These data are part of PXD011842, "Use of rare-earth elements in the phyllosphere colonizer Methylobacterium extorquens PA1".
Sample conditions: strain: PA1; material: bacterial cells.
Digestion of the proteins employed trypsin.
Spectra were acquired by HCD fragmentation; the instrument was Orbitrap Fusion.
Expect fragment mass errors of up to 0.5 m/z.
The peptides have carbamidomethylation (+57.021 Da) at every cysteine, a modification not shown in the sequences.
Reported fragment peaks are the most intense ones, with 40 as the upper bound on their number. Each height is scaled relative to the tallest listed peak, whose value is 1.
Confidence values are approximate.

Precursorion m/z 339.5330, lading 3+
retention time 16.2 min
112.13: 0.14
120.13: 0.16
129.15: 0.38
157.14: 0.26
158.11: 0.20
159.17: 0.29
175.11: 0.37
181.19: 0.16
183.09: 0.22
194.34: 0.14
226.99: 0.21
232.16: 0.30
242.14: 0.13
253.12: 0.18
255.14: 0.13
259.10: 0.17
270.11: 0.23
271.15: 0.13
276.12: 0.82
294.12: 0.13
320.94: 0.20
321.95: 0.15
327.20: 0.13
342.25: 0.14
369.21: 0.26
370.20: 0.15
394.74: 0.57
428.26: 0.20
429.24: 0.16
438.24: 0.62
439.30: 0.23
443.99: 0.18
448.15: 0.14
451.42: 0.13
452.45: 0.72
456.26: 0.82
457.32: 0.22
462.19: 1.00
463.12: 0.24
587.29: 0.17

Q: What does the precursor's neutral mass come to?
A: (m/z − 1.00728) × 3 = 1015.577 Da.

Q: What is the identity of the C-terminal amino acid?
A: Arginine (R)

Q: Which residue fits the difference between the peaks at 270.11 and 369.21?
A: gap=99.10; residue=valine (V); residue mass=99.07

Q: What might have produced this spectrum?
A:
1. RLVSVGETR - 99%

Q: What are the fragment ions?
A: y4 462.19 | b4 456.26 | y2 276.12 | b4-18 438.24 | a1 129.15 | y1 175.11 | b3 369.21 | y4 isotope 463.12 | b2 270.11 | b4-18 isotope 439.30 | b4 isotope 457.32 | b2-17 253.12 | y2-17 259.10 | a2 242.14

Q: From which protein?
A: Tetratricopeptide TPR_4 (KEC54_21680, A0AAX3WET7), residues 217 to 225 (other genes whose proteins hold it: 1).

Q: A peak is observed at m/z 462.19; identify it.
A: m/z: 462.19 | Ion: y4 | Description: the last 4 residues (GETR), charge 1+

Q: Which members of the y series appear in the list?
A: y1, y2 and y4.

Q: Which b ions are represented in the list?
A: b2, b3 and b4.